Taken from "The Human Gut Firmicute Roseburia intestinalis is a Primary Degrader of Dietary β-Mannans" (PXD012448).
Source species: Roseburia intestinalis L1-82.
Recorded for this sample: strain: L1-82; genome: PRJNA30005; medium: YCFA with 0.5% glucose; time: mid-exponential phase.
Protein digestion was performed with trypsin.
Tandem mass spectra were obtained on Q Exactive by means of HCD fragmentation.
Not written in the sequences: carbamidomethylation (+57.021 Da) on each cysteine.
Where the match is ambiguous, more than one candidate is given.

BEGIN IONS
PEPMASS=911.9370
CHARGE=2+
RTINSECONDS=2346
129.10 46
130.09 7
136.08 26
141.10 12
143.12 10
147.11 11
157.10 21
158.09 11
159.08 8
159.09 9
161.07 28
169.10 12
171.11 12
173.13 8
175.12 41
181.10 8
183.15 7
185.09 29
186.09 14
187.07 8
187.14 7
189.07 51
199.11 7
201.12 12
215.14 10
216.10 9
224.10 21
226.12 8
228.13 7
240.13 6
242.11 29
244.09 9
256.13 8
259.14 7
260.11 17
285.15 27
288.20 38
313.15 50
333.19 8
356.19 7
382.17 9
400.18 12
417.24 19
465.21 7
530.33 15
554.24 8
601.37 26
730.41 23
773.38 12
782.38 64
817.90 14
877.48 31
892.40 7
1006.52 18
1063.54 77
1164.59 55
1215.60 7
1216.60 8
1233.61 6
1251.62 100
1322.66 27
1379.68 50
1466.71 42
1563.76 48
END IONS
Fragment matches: y11 at 1251.62, y9 at 1063.54, y15 2+ at 782.38, y10 at 1164.59, b2 at 189.07, int. APSG at 313.15, y13 at 1379.68, y15 at 1563.76, y14 at 1466.71, y1 at 175.12, y2 at 288.20, y7 at 877.48, int. PS at 185.09, int. PSG at 242.11, a2 at 161.07, y12 at 1322.66, y5 at 601.37, y6 at 730.41, int. PSG-H2O at 224.10, int. PS-CO at 157.10, y3 at 417.24, y8 at 1006.52, b3 at 260.11, y4 at 530.33, y16 2+ at 817.90, int. AP-CO at 141.10, int. PSGAS at 400.18, y15-H2O 2+ at 773.38, int. AP at 169.10, y1-NH3 at 158.09, int. SGA at 216.10, int. GE at 187.07, b7-H2O at 554.24, int. APS at 256.13, int. AS at 159.08, y11-H2O at 1233.61
ID: GMAPSGASTGEFEALELR
Match confidence: secure
Mods: none
Calculated monoisotopic mass: 1821.8567 Da
Error: +1.5 ppm
Explained intensity: 77%
Backbone bonds with an ion: 16 of 17
Observed mass: 1821.859 Da
Order not fixed by the main ion series: G1-M2